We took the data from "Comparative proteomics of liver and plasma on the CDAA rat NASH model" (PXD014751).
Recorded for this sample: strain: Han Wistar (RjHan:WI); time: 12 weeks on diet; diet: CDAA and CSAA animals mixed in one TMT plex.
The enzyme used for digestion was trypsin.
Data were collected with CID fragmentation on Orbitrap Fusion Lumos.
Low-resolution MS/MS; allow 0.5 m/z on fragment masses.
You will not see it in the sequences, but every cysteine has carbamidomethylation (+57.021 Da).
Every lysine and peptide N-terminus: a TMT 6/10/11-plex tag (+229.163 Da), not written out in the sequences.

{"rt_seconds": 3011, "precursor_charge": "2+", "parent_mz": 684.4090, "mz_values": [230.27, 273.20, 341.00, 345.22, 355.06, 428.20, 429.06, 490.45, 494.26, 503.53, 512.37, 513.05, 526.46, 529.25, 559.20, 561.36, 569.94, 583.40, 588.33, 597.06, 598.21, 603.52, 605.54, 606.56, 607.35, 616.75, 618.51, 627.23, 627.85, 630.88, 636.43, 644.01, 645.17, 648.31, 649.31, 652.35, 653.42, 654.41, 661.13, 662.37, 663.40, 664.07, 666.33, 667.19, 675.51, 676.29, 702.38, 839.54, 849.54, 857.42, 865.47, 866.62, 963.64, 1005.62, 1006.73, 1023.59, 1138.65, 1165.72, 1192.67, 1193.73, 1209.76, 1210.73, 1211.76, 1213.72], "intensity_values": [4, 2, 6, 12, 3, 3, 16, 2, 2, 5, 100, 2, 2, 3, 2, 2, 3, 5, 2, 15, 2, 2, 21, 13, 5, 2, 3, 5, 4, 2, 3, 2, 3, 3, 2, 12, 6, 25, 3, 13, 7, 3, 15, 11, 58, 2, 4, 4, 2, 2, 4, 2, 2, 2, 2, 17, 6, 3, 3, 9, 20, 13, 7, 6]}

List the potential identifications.
DKHTGPVR
Estimated confidence: probable

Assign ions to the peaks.
345.22: b1
428.20: y4
512.37: y7(2+)
529.25: y5
648.31: y6-H2O
666.33: y6
675.51: p-H2O(2+)
702.38: b2
839.54: b3
1005.62: y7-H2O
1023.59: y7
1165.72: a7
1193.73: b7

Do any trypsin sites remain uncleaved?
1 in total, after K2.